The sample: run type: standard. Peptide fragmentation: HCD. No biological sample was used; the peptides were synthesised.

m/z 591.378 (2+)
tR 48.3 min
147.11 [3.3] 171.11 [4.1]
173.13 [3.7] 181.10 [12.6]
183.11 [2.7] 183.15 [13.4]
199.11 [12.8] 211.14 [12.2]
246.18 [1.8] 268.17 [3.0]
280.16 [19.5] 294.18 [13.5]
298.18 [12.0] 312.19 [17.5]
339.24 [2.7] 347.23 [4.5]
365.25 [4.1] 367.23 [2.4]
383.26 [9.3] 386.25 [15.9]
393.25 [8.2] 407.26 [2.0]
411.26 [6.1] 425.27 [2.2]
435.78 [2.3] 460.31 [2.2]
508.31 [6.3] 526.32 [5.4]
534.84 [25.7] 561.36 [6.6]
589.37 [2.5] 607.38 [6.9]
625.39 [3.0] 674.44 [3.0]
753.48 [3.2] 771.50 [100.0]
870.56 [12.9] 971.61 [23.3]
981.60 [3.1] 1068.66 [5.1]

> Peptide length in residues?
11 residues.

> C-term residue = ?
Lysine (K).

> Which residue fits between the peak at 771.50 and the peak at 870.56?
The residue mass of valine (V) is 99.07, which matches the gap of 99.06.

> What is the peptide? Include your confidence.
LPTVPITLTVK (very high)

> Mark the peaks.
y1 (147.11), y2 (246.18), y3 (347.23), y4 (460.31), y5 (561.36), y6 (674.44), y7 (771.50), y7^2+ (386.25), y8 (870.56), y8^2+ (435.78), y9 (971.61), y10 (1068.66), y10^2+ (534.84), b2 (211.14), b3 (312.19), b4 (411.26), b5 (508.31), y7-18 (753.48), y10-17^2+ (526.32), b3-18 (294.18), b4-18 (393.25), a2 (183.15), a4 (383.26), PT-28 internal (171.11), PT-18 internal (181.10), PT internal (199.11), PTV-18 internal (280.16), PTV internal (298.18), PITL internal (425.27), PITLTV internal (625.39)

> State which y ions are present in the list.
y1, y2, y3, y4, y5, y6, y7, y8, y9 and y10.